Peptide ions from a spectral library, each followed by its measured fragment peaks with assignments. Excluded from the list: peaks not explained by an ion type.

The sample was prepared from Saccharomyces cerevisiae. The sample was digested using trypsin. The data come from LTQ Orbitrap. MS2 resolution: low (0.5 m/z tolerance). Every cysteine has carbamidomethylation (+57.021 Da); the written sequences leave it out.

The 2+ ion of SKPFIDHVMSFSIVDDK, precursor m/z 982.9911
377.31: 61 "y3"
476.39: 53 "y4"
676.46: 82 "y6"
688.51: 125 "b6"
823.45: 32 "y7"
825.28: 47 "b7"
866.68: 249 "y15-H2O 2+"
875.52: 999 "y15 2+"
909.97: 231 "b16 2+"
910.64: 151 "y8"
911.55: 41 "y8 isotope"
924.62: 123 "b8"
925.64: 41 "b8 isotope"
939.63: 36 "y16 2+"
974.05: 102 "precursor-H2O 2+"
1041.53: 193 "y9"
1042.62: 44 "y9 isotope"
1055.65: 108 "b9"
1140.59: 89 "y10"
1141.59: 53 "y10 isotope"
1277.59: 356 "y11"
1278.67: 47 "y11 isotope"
1289.61: 94 "b11"
1376.79: 43 "b12"
1392.71: 202 "y12"
1393.76: 39 "y12 isotope"
1488.74: 97 "y13-NH3"
1505.82: 59 "y13"
1588.83: 76 "b14"
1589.87: 34 "b14 isotope"
1703.90: 162 "b15"
1704.82: 78 "b15 isotope"
Probability correct: 99%

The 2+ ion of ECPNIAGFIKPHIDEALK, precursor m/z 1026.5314
460.30: 255 "y4"
575.36: 103 "y5"
596.35: 423 "b5-H2O"
667.29: 212 "b6-H2O"
724.22: 139 "b7-H2O"
776.56: 108 "y14 2+"
825.60: 55 "y7"
871.36: 229 "b8-H2O"
882.35: 765 "y16 2+"
922.59: 999 "y8"
923.58: 232 "y8 isotope"
953.72: 657 "b17 2+"
962.36: 261 "y17 2+"
984.52: 142 "b9-H2O"
1017.68: 768 "precursor-H2O 2+"
1050.59: 361 "y9"
1051.63: 104 "y9 isotope"
1163.66: 223 "y10"
1164.60: 95 "y10 isotope"
1292.68: 97 "y11-H2O"
1310.72: 117 "y11"
1367.83: 310 "y12"
1368.97: 142 "y12 isotope"
1438.74: 347 "y13"
1439.70: 133 "y13 isotope"
1574.78: 229 "b14-H2O"
1575.87: 148 "b14-H2O isotope"
1592.80: 172 "b14"
1593.75: 64 "b14 isotope"
1703.82: 83 "b15-H2O"
Probability correct: 99%